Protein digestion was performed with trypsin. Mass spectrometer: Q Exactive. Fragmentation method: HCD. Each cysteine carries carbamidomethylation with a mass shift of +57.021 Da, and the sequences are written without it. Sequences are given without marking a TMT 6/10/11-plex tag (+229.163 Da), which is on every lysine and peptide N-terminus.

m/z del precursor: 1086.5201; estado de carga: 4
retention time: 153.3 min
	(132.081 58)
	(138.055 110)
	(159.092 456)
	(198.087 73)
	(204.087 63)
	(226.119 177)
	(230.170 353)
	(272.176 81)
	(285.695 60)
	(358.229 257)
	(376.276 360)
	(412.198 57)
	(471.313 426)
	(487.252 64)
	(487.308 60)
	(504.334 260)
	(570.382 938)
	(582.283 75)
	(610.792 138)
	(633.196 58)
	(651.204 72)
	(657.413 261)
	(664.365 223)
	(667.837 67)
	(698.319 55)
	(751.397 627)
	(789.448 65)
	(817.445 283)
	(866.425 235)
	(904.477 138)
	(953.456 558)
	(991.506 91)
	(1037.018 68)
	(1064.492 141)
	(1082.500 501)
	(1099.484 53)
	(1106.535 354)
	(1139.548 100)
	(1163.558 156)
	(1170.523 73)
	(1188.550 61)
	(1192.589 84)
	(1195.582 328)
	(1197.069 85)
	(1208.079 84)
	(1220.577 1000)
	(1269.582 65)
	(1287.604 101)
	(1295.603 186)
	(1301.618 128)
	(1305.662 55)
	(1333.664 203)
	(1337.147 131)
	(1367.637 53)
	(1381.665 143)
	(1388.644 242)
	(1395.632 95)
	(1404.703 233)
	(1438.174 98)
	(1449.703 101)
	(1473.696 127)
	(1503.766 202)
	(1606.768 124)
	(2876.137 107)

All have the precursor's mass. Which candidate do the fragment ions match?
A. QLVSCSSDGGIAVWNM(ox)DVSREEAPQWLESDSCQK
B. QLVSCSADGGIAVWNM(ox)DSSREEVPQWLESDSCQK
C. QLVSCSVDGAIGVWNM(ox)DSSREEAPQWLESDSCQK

Option A: QLVSCSSDGGIAVWNM(ox)DVSREEAPQWLESDSCQK.

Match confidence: 99%
Peak assignments:
b(10) 1220.58
b(3) 570.38
y(4) 751.40
y(6) 953.46
y(7) 1082.50
imm W 159.09
b(2) 471.31
y(1) 376.28
b(8) 1106.54
tag ion 230.17
y(8) 1195.58
b(5) 817.45
b(4) 657.41
y(2) 504.33
b(1) 358.23
y(5) 866.43
b(12) 1404.70
y(3) 664.37
b(11) 1333.66
b(13) 1503.77
int. PQ 226.12
b(9) 1163.56
y(9) 1381.67
y(7)-H2O 1064.49
b(6) 904.48
y(11) 1606.77
y(17)^2+ 1139.55
b(7) 991.51
y(18)^2+ 1197.07
a(10) 1192.59
a(5) 789.45
y(18)-NH3^2+ 1188.55
y(2)-NH3 487.31
int. PQW 412.20
a(11) 1305.66